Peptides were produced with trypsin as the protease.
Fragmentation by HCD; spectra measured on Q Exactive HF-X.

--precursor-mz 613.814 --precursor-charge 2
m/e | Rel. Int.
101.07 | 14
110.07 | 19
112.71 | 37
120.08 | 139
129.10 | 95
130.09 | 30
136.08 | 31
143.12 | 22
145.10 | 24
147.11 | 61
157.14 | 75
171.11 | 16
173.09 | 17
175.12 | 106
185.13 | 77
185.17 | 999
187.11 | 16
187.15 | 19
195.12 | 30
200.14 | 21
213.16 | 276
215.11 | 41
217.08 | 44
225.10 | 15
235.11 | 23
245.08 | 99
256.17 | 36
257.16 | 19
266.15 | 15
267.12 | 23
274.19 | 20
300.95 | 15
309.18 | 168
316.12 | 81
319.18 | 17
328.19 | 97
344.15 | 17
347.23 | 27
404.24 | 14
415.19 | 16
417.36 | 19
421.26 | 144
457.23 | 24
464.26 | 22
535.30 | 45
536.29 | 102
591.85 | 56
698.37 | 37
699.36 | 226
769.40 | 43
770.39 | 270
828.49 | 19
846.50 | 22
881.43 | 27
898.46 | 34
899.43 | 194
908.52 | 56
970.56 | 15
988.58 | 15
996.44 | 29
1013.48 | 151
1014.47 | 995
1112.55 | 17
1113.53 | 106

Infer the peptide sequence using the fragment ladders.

A neutral mass of 1225.613 Da follows from the precursor at m/z 613.814 with charge 2+.

The y ions, taken from the C-terminus, build up from water plus a proton (19.018):
y1 175.12: +156.10 = R
y2 274.19: +99.07 = V
y3 421.26: +147.07 = F
y4 536.29: +115.03 = perhaps D
y5 699.36: +163.07 = Y
y6 770.39: +71.03 = A
y7 899.43: +129.04 = E
y8 1014.47: +115.04 = D
y9 1113.53: +99.06 = V
Spacing between the final y ion and MH+: 113.09 = L/I

b series, read from the N-terminus, starting from a proton (1.007):
b2 213.16: +212.15 = perhaps L/I + V (order unknown)
b3 328.19: +115.03 = D
b4 457.23: +129.04 = E

Together the steps give LVDEAY[gap 115.03]FVR, with each open stretch written as its mass. I and L are not distinguished.

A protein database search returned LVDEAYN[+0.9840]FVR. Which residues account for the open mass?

115.03 = N[+0.9840] (calculated 115.027)
Total: 1225.598 Da calculated, 1225.613 Da from the precursor.

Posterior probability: 99%
Fragment annotation:
175.12: y1
274.19: y2
421.26: y3
536.29: y4
699.36: y5
770.39: y6
899.43: y7
1014.47: y8
1113.53: y9
213.16: b2
328.19: b3
457.23: b4
257.16: y2-NH3
404.24: y3-NH3
881.43: y7-H2O
185.17: a2
187.11: internal VD-CO
215.11: internal VD
217.08: internal DE-CO
235.11: internal AY
245.08: internal DE
316.12: internal DEA
344.15: internal VDE
415.19: internal VDEA
120.08: imm(F)
136.08: imm(Y)